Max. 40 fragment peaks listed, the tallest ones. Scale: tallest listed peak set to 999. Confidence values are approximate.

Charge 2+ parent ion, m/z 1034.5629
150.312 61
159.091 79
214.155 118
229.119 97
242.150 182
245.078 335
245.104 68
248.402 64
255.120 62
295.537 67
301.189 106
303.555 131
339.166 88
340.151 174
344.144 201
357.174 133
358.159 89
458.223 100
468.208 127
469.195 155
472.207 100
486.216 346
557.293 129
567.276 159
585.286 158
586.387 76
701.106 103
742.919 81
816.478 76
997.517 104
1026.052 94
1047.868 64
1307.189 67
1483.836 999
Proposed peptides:
  QLDEVPASIDALTEVVAAVK (prob. 0.90)
Monoisotopic mass: 2067.1100 Da; Mass error: +0.6 ppm; Bonds covered: 6 of 19; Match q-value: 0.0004; Protein: 2-Hydroxyacid oxidase 2 (HAO2, Q3ZBW2); Measured neutral mass: 2067.111 Da; Residues the ladder does not order: Q1-L2, P6-L12, T13-E14, V15-K20
Assignments: 1483.836 (y15+), 486.216 (b4+), 245.078 (internal-DE), 344.144 (internal-DEV), 242.150 (b2+), 340.151 (b3-NH3+), 567.276 (b5-H2O+), 585.286 (b5+), 469.195 (b4-NH3+), 357.174 (b3+), 557.293 (a5+), 468.208 (b4-H2O+), 214.155 (a2+), 458.223 (a4+), 229.119 (internal-LD), 1026.052 (p-NH3++), 358.159 (internal-LDE), 339.166 (b3-H2O+), 586.387 (y6+), 816.478 (y8+)

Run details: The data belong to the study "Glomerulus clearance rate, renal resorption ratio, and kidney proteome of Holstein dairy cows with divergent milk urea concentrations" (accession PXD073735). The sample was obtained from Bos taurus. Experimental condition: strain: German Holstein; material: kidney cortex and medulla; medium: total mixed ration, 15% crude protein. Proteins were digested with trypsin. The mass spectrometer used for acquisition was Q Exactive HF.